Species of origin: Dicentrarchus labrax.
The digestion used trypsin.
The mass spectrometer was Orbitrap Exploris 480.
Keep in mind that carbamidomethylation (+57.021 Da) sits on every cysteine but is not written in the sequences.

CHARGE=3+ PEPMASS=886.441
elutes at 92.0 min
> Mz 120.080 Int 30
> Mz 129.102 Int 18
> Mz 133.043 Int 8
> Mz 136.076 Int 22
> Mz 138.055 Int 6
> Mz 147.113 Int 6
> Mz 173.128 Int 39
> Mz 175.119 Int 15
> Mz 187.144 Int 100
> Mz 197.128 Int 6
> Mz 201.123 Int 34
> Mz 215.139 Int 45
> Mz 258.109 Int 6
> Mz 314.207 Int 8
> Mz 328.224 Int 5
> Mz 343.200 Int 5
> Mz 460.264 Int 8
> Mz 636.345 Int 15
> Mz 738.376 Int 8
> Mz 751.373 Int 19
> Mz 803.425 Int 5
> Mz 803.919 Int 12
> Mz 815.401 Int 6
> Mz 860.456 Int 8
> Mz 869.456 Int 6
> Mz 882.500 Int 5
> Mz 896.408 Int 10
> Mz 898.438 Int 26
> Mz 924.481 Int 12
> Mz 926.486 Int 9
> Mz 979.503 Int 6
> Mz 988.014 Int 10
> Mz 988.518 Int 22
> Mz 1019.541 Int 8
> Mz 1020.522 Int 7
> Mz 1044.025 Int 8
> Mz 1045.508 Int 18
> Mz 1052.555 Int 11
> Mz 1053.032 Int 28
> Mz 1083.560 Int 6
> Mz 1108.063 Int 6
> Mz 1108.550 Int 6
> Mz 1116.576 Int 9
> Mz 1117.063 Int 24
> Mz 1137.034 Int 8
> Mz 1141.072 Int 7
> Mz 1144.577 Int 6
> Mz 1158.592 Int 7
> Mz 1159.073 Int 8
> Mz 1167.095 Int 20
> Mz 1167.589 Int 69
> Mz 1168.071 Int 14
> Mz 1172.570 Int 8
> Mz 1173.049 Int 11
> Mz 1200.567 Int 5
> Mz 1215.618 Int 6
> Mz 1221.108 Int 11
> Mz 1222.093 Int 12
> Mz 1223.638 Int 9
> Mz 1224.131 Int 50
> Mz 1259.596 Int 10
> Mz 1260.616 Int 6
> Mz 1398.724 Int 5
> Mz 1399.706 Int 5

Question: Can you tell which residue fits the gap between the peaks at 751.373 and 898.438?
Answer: The gap comes to 147.065. The residue that fits is phenylalanine (F), residue mass 147.068.

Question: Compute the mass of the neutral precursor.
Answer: The neutral mass is 2656.301 Da, from (m/z − 1.00728) × 3.

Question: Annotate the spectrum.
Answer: y(1) (175.119), y(5) (636.345), y(6) (751.373), y(7) (898.438), y(8) (1045.508), y(9) (1144.577), y(10) (1259.596), y(13)++ (815.401), y(17)++ (1044.025), y(19)++ (1137.034), y(20)++ (1172.570), b(2) (201.123), b(3) (314.207), b(13) (1398.724), a(2) (173.128), internal AAD (258.109), immonium F (120.080), immonium Y (136.076)

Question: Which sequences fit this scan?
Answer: TVIAADLDNDKELDVFFN[+0.9840]NIAYR
Assignment confidence: high, 98%

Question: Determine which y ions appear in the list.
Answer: y1, y5, y6, y7, y8, y9, y10, y13, y17, y19 and y20.

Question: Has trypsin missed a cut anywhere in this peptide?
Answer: missed=1; after K11.

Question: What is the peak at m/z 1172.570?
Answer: The m/z 1172.570 peak is y(20)++, meaning the last 20 residues (AADLDNDKELDVFFNNIAYR), charge 2+.